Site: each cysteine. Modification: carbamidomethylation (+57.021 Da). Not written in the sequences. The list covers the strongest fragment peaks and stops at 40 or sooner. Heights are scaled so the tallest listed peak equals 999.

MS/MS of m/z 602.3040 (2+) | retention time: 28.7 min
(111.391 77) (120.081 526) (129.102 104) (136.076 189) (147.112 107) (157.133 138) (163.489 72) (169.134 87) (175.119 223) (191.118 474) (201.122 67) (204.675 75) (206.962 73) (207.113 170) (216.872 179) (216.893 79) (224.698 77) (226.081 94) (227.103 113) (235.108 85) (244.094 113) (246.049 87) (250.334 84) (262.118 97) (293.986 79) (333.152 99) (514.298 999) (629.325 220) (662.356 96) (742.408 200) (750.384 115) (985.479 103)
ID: AFNELDPLER
P(correct): 0.99
Molecular formula: C53H82N14O18 | Theoretical neutral mass: 1202.5932 Da | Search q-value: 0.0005 | Source protein: Importin N-terminal domain-containing protein (H312_02335, A0A059EZI2) | Protein positions: 316-325 | Organism: Anncaliia algerae | Neutral mass: 1202.593 Da | Order taken from the database: A1-N3, P7-E9
Assigned peaks: imm F at 120.081, y1 at 175.119, a2 at 191.118, int NE-H2O at 226.081, int NE at 244.094, int FN at 262.118, b3 at 333.152, y4 at 514.298, y5 at 629.325, y6 at 742.408

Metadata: Species sampled: Anncaliia algerae. The study sought new polar tube proteins of the microsporidian Anncaliia algerae. Polar tubes were purified from germinated spores, and their proteins were extracted in three ways (total extract, SDS extract, and sequential SDS then DTT extract) and identified by LC-MS/MS. The sample: material: purified polar tubes from germinated spores; extract: sequential extract: 2.5% SDS, then 2.5% SDS with 100 mM DTT. The digesting enzyme was trypsin. The spectra come from Q Exactive HF, and fragmentation was by HCD.